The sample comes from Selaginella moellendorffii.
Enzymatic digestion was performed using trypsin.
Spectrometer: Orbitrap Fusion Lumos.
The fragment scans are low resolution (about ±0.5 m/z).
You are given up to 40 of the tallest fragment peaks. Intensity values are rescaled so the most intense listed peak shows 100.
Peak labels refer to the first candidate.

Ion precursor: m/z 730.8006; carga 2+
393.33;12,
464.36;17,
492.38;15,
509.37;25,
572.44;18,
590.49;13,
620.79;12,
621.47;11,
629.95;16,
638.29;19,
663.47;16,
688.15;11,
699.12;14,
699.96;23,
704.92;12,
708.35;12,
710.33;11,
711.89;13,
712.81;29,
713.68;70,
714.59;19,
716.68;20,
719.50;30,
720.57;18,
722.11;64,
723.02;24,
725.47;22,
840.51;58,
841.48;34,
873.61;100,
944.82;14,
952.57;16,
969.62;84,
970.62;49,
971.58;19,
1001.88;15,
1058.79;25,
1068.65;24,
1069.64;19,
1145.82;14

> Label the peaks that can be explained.
y5 509.37; y6 +E 638.29; y7 +S 725.47; y8 +D 840.51; y9 +E 969.62; y10 +V 1068.65; b4 393.33; b5 +V 492.38; b6 +E 621.47; b9 +DSE 952.57; a5 464.36; p-H2O 2+ 722.11; y8 13C 841.48; y9 13C 970.62; y10 13C 1069.64

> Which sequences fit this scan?
YGGDVEDSEGYGGR
Confidence: very strong, 99%
Other possibilities: n/a

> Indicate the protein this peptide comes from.
Uncharacterized protein (SELMODRAFT_446260, D8SPX1), residues 221 to 234.